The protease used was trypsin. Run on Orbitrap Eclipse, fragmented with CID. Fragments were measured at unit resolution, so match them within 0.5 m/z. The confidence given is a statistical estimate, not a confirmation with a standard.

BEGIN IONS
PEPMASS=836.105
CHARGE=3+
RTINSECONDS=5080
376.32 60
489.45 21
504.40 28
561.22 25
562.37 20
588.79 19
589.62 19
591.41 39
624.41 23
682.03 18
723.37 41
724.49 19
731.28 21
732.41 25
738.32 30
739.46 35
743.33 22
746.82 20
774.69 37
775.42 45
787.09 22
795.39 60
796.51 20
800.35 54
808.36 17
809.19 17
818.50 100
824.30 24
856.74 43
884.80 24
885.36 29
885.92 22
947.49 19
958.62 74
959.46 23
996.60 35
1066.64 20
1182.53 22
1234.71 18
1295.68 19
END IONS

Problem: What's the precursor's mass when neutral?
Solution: A neutral mass of 2505.293 Da follows from (m/z − 1.00728) × 3.

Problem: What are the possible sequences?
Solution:
1. (tmt)-QEMLVQYLQDAYGFSQK(tmt)	very high, 99%

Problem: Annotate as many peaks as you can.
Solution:
376.32 → y1
504.40 → y2
591.41 → y3
738.32 → y4
795.39 → y5
731.28 → b4
1234.71 → b8
682.03 → b9^2
739.46 → b10^2
856.74 → b12^2
885.36 → b13^2
774.69 → y11^2 or b11^2
796.51 → y5 M+1